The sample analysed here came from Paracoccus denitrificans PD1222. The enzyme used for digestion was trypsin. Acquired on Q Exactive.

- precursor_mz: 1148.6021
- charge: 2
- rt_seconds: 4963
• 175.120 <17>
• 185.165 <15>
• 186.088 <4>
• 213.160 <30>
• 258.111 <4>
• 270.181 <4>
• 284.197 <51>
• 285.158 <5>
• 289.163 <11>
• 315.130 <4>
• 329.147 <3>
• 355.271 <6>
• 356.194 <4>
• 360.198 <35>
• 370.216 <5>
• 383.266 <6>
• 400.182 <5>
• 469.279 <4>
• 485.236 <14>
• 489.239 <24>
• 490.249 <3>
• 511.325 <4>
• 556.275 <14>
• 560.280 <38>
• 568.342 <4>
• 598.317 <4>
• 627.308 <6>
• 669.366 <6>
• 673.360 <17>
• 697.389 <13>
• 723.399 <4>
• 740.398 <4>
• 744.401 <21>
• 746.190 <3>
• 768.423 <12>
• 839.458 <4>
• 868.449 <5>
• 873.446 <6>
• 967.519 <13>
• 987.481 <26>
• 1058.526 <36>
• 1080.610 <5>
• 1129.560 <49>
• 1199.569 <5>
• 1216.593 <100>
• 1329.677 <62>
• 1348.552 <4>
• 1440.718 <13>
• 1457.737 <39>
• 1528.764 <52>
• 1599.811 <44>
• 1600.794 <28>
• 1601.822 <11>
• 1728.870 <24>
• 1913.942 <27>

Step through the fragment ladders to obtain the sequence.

The precursor is at m/z 1148.6021, its charge is 2+, and its neutral mass is 2295.190 Da.

y series, C-terminal residue first, counted from water plus a proton (19.018):
y1 175.120: +156.102 = R
y2 289.163: +114.043 = N
y3 360.198: +71.035 = A
y4 489.239: +129.041 = E
y5 560.280: +71.041 = A
y6 673.360: +113.080 = L/I
y7 744.401: +71.041 = A
y8 873.446: +129.045 = E
y9 987.481: +114.035 = N
y10 1058.526: +71.045 = A
y11 1129.560: +71.034 = A
y12 1216.593: +87.033 = S
y13 1329.677: +113.084 = L/I
y14 1457.737: +128.060 = Q
y15 1528.764: +71.027 = A
y16 1599.811: +71.047 = A
y17 1728.870: +129.059 = E
y19 1913.942: +185.072 = perhaps A + N, or G + Q (order unknown)
Intact peptide (MH+) less the final y ion: 382.25 = a stretch that the mass alone does not identify

b ions, from the N-terminus, starting at a proton (1.007):
b2 213.160: +212.153 = perhaps L/I + V (order unknown)
b3 284.197: +71.037 = A
b4 383.266: +99.069 = V
b6 568.342: +185.076 = perhaps A + N, or G + Q (order unknown)
b7 697.389: +129.047 = E
b8 768.423: +71.034 = A
b9 839.458: +71.035 = A
b10 967.519: +128.061 = Q
b11 1080.610: +113.091 = L/I

What the steps support is <gap 212.153>AV<gap 185.076>EAAQLSAANEALAEANR; they leave the rest open. Each L may be isoleucine.

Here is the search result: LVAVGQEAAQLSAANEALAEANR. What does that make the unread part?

Gap 212.153 -> LV (212.152)
Gap 185.076 -> GQ (185.080)
The peptide's calculated mass is 2295.182 Da.

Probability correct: 99%
Ions assigned:
175.12  y1+
185.17  a2+
186.09  int(GQ)
213.16  b2+
258.11  int(QE)
270.18  int(VAV)
284.20  b3+
285.16  int(VGQ)
289.16  y2+
315.13  int(GQE)
329.15  int(QEA)
355.27  a4+
356.19  int(AVGQ)
360.20  y3+
383.27  b4+
400.18  int(QEAA)
489.24  y4+
556.28  y11-H2O++
560.28  y5+
568.34  b6+
673.36  y6+
697.39  b7+
744.40  y7+
768.42  b8+
839.46  b9+
873.45  y8+
967.52  b10+
987.48  y9+
1058.53  y10+
1080.61  b11+
1129.56  y11+
1199.57  y12-NH3+
1216.59  y12+
1329.68  y13+
1440.72  y14-NH3+
1457.74  y14+
1528.76  y15+
1599.81  y16+
1728.87  y17+
1913.94  y19+